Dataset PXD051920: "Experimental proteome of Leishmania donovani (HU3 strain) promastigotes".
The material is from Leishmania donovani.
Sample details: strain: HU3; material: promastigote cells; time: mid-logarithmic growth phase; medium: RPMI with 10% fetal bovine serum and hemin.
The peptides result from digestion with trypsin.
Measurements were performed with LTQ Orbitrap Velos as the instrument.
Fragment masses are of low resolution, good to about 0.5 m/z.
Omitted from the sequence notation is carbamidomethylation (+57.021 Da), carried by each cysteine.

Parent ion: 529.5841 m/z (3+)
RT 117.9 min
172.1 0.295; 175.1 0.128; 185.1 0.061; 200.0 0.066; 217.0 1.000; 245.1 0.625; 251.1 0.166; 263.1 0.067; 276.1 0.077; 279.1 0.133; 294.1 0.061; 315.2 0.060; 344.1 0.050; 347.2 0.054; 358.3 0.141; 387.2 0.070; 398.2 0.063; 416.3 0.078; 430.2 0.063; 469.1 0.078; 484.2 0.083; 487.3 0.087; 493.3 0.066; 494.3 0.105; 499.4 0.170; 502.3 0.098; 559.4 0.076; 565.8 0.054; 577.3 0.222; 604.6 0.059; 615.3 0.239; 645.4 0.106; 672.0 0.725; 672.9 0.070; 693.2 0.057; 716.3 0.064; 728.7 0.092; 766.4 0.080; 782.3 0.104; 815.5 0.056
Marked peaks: 217.0 a2, 672.0 y11^2, 245.1 b2, 615.3 y10^2, 577.3 y4, 358.3 b3, 175.1 y1, 645.4 b6, 502.3 a5, 728.7 y12^2
Call: MLIGDDEHVWTDR
Confidence: 99%
Mods: none
Elemental formula: C68H103N19O23S
Monoisotopic mass: 1585.7195 Da
Share of listed intensity explained: 57%
Backbone bonds with an ion: 6 of 12
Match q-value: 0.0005
Measured neutral mass: 1585.730 Da
Residues whose order the peaks leave open: G4-D6, E7-V9, W10-D12